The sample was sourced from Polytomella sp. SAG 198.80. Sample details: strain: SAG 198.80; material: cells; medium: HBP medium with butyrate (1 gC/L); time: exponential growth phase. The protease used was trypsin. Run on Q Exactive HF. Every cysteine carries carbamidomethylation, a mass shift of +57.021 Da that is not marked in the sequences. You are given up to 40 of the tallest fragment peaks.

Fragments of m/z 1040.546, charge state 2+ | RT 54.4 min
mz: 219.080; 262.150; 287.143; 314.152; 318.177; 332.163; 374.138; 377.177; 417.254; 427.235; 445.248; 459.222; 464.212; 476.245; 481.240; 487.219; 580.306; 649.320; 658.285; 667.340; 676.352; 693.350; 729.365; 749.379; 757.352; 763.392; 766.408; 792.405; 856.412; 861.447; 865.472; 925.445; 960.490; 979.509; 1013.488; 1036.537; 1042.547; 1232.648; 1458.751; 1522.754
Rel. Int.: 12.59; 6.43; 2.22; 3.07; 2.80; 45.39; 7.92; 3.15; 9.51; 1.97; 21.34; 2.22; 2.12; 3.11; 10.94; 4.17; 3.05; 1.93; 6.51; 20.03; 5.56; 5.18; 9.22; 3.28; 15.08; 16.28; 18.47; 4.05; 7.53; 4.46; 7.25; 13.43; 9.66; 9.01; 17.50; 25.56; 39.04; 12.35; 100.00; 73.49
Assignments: {"318.177": "y(3)+", "481.240": "y(4)+", "580.306": "y(5)+", "667.340": "y(6)+", "766.408": "y(7)+", "865.472": "y(8)+", "979.509": "y(9)+", "1036.537": "y(10)+", "1522.754": "y(14)+", "219.080": "b(2)+", "332.163": "b(3)+", "445.248": "b(4)+", "464.212": "y(4)-NH3+", "749.379": "y(7)-NH3+", "1458.751": "y(14)-CH4SO+", "314.152": "b(3)-H2O+", "427.235": "b(4)-H2O+", "417.254": "a(4)+", "374.138": "int PEM(+15.99)", "487.219": "int IPEM(+15.99)", "658.285": "int PEM(+15.99)IGN"}
Top candidate: SMLIIPEM(+15.99)IGNVVSVYNGK - 99%
Mods: oxidation on M8; Molecular formula: C92H154N22O28S2; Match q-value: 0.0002; Observed mass: 2079.077 Da; Order not shown by the fragments: S1-M2, P6-I9, N17-K19